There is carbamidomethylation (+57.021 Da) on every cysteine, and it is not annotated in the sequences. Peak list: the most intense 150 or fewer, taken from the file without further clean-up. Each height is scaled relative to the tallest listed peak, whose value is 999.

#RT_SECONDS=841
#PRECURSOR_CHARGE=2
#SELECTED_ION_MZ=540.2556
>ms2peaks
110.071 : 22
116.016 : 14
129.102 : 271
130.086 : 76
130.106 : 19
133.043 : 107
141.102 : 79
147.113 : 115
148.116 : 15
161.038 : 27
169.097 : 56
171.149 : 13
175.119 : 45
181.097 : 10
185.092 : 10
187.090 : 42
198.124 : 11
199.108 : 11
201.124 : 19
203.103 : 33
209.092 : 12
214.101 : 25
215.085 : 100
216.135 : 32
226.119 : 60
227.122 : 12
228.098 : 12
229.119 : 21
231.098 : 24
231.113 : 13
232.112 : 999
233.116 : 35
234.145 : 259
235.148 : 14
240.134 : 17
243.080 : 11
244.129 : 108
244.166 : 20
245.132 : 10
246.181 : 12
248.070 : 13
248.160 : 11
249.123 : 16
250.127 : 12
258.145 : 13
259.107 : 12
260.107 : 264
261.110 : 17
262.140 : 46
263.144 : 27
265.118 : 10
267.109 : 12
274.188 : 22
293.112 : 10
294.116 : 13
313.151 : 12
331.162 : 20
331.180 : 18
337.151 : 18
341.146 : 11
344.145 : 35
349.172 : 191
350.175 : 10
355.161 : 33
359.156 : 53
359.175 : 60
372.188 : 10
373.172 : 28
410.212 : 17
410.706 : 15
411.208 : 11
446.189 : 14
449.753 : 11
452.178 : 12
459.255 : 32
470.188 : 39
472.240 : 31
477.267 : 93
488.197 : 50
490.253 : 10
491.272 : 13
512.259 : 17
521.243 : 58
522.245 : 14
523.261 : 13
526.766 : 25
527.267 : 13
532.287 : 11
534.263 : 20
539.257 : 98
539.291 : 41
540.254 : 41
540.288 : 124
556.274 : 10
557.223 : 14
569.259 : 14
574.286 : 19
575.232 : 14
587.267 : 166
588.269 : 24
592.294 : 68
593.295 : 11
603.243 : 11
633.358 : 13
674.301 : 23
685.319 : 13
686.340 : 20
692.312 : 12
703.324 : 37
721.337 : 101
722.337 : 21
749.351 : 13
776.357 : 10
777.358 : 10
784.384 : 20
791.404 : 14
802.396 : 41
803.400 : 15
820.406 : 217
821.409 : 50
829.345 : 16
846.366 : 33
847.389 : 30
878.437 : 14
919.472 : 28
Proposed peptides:
  CVVEDKN(+0.98)SK: 99%
Calculated mass: 1078.4965 Da
Precursor mass error: +0.2 ppm
Cleavages seen: 8 of 8
Protein match: Limbic system-associated membrane protein (LSAMP, Q13449)
Residues: 53-61
Taxon: Homo sapiens
Residues whose order the peaks leave open: none
Fragment ions: 232.112 a2, 129.102 y1-H2O, 260.107 b2, 234.145 y2, 820.406 y7, 349.172 y3, 147.113 y1, 244.129 internal DK, 133.043 a1, 721.337 y6, 477.267 y4, 130.086 y1-NH3, 592.294 y5, 359.175 b3, 359.156 internal DKN(+0.98), 821.409 y7 isotope, 488.197 internal EDKN(+0.98), 802.396 y7-H2O, 540.254 precursor++, 703.324 y6-H2O, 233.116 a2 isotope, 344.145 internal VED, 846.366 b7, 355.161 internal EDK-H2O, 216.135 y2-H2O, 459.255 y4-H2O, 472.240 internal VEDK, 373.172 internal EDK, 919.472 y8, 229.119 internal VE, 722.337 y6 isotope, 331.162 y3-H2O, 201.124 internal VE-CO, 130.106 y1-H2O isotope, 574.286 y5-H2O, 331.180 a3, 261.110 b2 isotope, 829.345 b7-NH3, 148.116 y1 isotope, 803.400 y7-H2O isotope, 410.706 y7++, 446.189 internal DKN(+0.98)S, 235.148 y2 isotope, 593.295 y5 isotope, 603.243 b5, 411.208 y7++ isotope, 245.132 internal DK isotope, 350.175 y3 isotope

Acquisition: The sample was sourced from Homo sapiens. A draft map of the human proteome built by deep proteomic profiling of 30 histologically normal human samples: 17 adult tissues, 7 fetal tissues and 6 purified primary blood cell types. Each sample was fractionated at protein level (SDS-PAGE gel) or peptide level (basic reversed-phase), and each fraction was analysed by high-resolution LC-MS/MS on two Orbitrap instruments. Sample details: clinical group: histologically normal; time: adult; material: frontal cortex; extract: basic reversed-phase peptide fractionation; method: basic reversed-phase fractionation, LTQ Orbitrap Elite; fraction: 09. Protease for the digest: trypsin. Ion dissociation was performed by HCD.